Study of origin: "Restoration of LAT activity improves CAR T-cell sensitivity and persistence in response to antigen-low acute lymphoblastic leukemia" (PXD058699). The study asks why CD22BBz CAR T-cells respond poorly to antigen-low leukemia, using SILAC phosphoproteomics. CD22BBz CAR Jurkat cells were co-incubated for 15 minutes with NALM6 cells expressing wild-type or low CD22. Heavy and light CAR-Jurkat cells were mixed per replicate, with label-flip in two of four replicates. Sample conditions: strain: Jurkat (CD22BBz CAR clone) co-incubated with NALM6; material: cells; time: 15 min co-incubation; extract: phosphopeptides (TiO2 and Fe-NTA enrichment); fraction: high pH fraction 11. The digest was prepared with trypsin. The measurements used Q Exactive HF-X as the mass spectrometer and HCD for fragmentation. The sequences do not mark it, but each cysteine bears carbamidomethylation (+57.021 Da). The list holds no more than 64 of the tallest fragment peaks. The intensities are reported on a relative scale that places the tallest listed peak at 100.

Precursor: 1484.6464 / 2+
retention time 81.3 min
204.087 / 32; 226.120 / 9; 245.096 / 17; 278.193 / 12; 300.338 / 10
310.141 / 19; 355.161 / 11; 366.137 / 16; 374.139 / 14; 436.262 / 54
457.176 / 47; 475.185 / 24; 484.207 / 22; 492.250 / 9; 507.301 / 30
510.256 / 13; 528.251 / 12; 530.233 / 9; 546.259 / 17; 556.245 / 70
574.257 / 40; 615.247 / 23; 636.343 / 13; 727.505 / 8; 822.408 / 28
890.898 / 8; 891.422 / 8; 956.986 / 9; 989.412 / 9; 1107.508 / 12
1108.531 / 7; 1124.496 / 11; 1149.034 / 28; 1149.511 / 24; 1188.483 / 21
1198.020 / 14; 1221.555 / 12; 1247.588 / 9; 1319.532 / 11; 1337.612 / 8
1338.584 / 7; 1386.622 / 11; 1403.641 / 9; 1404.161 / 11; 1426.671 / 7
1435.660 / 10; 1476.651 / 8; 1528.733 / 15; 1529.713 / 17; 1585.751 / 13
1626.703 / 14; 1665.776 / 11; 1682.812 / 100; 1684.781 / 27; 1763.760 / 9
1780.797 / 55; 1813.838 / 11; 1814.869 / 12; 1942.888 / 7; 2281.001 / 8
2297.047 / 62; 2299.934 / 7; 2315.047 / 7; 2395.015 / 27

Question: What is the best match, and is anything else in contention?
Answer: M(ox)PETVPQEEMPGPPLNSES(ph)GEEAPTGR(+6)
Chance of being right: 0.99
Also possible: none close

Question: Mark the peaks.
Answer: {"226.120": "int. PQ", "245.096": "b2", "310.141": "b3-CH4SO", "355.161": "int. PQE", "374.139": "b3", "436.262": "y4", "457.176": "b4-H2O", "475.185": "b4", "484.207": "int. PQEE", "507.301": "y5", "510.256": "b5-CH4SO", "546.259": "a5", "556.245": "b5-H2O", "574.257": "b5", "615.247": "int. PQEEM", "636.343": "y6", "822.408": "y8", "890.898": "y17²⁺", "891.422": "y9-H3PO4", "989.412": "y9", "1107.508": "y11-H3PO4", "1124.496": "b10-CH4SO", "1149.034": "y22-H3PO4²⁺", "1149.511": "y21²⁺", "1188.483": "b10", "1198.020": "y22²⁺", "1221.555": "y12-H3PO4", "1319.532": "y12", "1435.660": "precursor-H3PO4²⁺", "1528.733": "y15-H3PO4", "1585.751": "y16-H3PO4", "1626.703": "y15", "1682.812": "y17-H3PO4", "1763.760": "y17-NH3", "1780.797": "y17", "1813.838": "y18-H3PO4", "1942.888": "y19-H3PO4", "2297.047": "y22-H3PO4", "2395.015": "y22"}

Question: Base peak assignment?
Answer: It is y17-H3PO4 at m/z 1682.812: the last 17 residues (PGPPLNSESGEEAPTGR), charge 1+ after loss of phosphoric acid.

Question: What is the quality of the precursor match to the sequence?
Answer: The calculated m/z equals 1484.6378; accordingly, the error equals +5.8 ppm.

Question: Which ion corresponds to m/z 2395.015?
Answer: The signal at m/z 2395.015 corresponds to y22, namely the last 22 residues (PQEEMPGPPLNSESGEEAPTGR), charge 1+.

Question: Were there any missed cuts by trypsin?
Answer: None.